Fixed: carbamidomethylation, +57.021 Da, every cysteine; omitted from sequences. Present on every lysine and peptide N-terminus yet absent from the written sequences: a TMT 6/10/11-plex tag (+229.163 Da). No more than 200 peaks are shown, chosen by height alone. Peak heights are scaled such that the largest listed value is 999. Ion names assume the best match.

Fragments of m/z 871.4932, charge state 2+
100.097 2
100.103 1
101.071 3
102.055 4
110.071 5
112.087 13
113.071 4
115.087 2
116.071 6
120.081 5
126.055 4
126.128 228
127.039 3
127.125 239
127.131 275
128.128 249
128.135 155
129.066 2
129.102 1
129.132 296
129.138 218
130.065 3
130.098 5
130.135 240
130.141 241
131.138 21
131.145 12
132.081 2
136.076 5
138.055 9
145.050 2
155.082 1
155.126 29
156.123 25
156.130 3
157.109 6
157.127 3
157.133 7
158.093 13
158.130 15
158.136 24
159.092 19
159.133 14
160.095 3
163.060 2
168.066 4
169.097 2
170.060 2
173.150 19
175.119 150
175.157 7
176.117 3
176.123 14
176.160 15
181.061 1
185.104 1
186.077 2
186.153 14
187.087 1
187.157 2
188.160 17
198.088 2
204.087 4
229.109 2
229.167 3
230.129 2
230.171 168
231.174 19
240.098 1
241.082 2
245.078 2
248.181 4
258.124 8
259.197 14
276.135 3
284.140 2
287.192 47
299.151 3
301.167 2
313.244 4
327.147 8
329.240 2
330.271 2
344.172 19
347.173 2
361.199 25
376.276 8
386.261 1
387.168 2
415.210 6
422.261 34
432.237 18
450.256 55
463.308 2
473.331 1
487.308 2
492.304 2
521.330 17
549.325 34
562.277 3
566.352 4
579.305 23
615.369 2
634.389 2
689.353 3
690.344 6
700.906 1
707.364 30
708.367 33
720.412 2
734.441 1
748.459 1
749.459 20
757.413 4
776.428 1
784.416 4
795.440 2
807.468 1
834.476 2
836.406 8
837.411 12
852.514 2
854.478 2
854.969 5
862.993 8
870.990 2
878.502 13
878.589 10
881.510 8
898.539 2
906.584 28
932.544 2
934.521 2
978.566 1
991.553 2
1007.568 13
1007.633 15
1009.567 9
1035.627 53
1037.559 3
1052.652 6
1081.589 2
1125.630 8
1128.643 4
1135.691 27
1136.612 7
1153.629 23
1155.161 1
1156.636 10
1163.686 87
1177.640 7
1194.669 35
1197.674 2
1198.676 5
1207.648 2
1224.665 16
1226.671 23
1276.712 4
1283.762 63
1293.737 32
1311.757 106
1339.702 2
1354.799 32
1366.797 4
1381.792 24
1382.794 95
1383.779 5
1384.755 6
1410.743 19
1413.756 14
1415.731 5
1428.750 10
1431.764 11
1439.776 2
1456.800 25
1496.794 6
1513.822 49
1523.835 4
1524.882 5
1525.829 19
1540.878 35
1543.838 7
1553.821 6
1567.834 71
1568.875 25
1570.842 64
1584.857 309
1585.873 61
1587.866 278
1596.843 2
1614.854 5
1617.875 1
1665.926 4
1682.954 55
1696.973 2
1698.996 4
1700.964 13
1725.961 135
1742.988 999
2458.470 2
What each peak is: y1 (175.119) | y2 (361.199) | y3 (432.237) | y4 (579.305) | y5 (707.364) | y6 (836.406) | b1 (287.192) | b2 (450.256) | b3 (549.325) | b4 (906.584) | b5 (1035.627) | b6 (1163.686) | b8 (1381.792) | y1-H2O (157.109) | y1-NH3 (158.093) | y2-NH3 (344.172) | y3-NH3 (415.210) | y4-NH3 (562.277) | y5-NH3 (690.344) | b7-NH3 (1293.737) | a1 (259.197) | a2 (422.261) | a3 (521.330) | a4 (878.589) | a5 (1007.633) | a6 (1135.691) | immonium Q (101.071) | immonium E (102.055) | immonium R-NH3 (112.087) | immonium F (120.081) | immonium Y (136.076) | immonium W (159.092) | cleaved tag (230.171) | reporter (126.128) | reporter (127.125) | reporter (127.131) | reporter (128.128) | reporter (128.135) | reporter (129.132) | reporter (129.138) | reporter (130.135) | reporter (130.141) | reporter (131.138) | reporter (131.145) | immonium W 13C (160.095) | y1 13C (176.123) | cleaved tag 13C (231.174)
Match: GYVKEQFAWR - 99%
PTMs: only the fixed ones
Theoretical neutral mass: 1740.9717 Da
Precursor mass error: +0.1 ppm
Backbone bonds with an ion: 9 of 9
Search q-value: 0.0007
Protein match: Small ribosomal subunit protein eS10 (RPS10, P46783)
Position in protein: 56-65
Protein's organism: Homo sapiens
Observed mass: 1740.972 Da

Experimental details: The analysed material came from Homo sapiens. Sample conditions: strain: iPSC line with NKX2-1 GFP and SFTPC tdTomato reporters; material: iPSC-derived alveolar epithelial type 2 cells; genotype: doxycycline-inducible KRAS G12D in AAVS1; extract: whole proteome; tmt mix: doxycycline vs vehicle. The peptides result from digestion with trypsin. Instrument of acquisition: Q Exactive HF-X. Where isotope peaks gave a fragment's charge, it was converted to its singly charged m/z.